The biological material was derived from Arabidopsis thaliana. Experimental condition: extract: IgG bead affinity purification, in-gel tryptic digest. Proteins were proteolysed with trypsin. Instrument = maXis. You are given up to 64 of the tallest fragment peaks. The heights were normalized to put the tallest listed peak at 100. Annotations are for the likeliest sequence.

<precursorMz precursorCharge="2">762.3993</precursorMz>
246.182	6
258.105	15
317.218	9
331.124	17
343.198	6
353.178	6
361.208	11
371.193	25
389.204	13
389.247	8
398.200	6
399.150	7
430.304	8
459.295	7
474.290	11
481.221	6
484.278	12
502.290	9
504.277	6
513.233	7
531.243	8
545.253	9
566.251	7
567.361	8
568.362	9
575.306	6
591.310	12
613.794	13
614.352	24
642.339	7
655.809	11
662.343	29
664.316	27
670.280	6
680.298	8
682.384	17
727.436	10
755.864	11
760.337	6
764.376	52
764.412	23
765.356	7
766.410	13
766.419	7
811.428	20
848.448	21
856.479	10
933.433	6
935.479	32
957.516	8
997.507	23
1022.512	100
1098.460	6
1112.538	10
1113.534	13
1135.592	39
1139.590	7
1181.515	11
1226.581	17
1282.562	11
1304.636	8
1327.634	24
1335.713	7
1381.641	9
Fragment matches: y3 +TLR = 389.25, y4 +D = 504.28, y5 +S = 591.31, y6 +A = 662.34, y8 +SV = 848.45, y9 +S = 935.48, y10 +S = 1022.51, y11 +L = 1135.59, y13 +SL = 1335.71, b4 = 389.20, b5 +L = 502.29, b3-H2O = 258.11, b4-H2O = 371.19, b5-H2O = 484.28, a4 = 361.21, a5 = 474.29
Best candidate: TSSLLSSSVASDTLR - 99%
Chemical formula: C62H110N18O26
Monoisotopic mass: 1522.7839 Da
Share of listed intensity explained: 39%
Stretches of unproven order: T1-S2, S3-L4, S8-V9, T13-R15